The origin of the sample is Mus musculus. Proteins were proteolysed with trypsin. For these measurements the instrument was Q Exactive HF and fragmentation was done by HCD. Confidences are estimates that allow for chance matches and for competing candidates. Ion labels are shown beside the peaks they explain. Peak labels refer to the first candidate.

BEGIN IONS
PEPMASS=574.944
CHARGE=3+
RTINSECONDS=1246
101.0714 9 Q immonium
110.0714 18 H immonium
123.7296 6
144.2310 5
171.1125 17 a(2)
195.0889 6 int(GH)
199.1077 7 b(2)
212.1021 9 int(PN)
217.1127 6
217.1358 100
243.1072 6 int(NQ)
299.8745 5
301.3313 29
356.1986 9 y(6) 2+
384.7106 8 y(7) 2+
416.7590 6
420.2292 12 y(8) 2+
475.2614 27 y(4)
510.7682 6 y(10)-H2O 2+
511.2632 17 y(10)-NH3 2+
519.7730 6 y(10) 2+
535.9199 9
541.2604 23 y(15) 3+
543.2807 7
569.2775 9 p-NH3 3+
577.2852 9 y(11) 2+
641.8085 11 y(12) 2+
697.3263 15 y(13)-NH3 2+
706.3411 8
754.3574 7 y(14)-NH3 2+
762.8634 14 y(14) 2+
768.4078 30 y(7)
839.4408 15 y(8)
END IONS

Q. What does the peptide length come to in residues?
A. Length: 16 residues.

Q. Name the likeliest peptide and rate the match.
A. TPNQEDQAAGHVTQAR
Confidence in the match: 0.99